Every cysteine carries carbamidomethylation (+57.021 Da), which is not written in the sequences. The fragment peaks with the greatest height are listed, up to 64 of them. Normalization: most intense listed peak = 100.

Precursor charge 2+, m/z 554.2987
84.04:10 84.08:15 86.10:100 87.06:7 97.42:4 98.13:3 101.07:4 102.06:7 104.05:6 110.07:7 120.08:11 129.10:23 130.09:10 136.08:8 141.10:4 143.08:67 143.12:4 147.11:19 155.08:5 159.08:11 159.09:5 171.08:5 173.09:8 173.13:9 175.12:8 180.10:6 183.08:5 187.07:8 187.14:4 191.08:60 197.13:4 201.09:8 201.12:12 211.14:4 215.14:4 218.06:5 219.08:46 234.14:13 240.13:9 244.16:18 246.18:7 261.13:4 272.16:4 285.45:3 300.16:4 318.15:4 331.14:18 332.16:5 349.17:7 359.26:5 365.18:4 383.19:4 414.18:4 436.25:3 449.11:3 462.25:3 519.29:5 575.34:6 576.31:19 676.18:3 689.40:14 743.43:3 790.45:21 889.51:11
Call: SMVTLGCLVK
Assignment confidence: confident, 99%
Modified residues: only the fixed ones
Molecular formula: C47H86N12O14S2
Precursor error: +0.1 ppm
Cleavages seen: 8 of 9
Observed mass: 1106.583 Da
Residues the ladder does not order: S1-M2
Fragment assignments:
ion	m/z
y1	147.11
y2	246.18
y3	359.26
y4	519.29
y5	576.31
y6	689.40
y7	790.45
y8	889.51
b2	219.08
b3	318.15
y1-H2O	129.10
y1-NH3	130.09
y8-H2O(2+)	436.25
a2	191.08
internal VT-CO	173.13
internal TL-CO	187.14
internal TL-H2O	197.13
internal VT	201.12
internal TL	215.14
internal GC	218.06
internal TLG	272.16
internal LGC	331.14
internal MVT	332.16
K-NH3 immonium	84.08
L/I immonium	86.10
M immonium	104.05

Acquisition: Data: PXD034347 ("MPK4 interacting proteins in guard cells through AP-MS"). The sample under study is from Arabidopsis thaliana. Conditions of this sample: treatment: bait: anti-FLAG immunoprecipitation; extract: anti-FLAG immunoprecipitate. The protease here was trypsin. Instrument and fragmentation method: Q Exactive, HCD.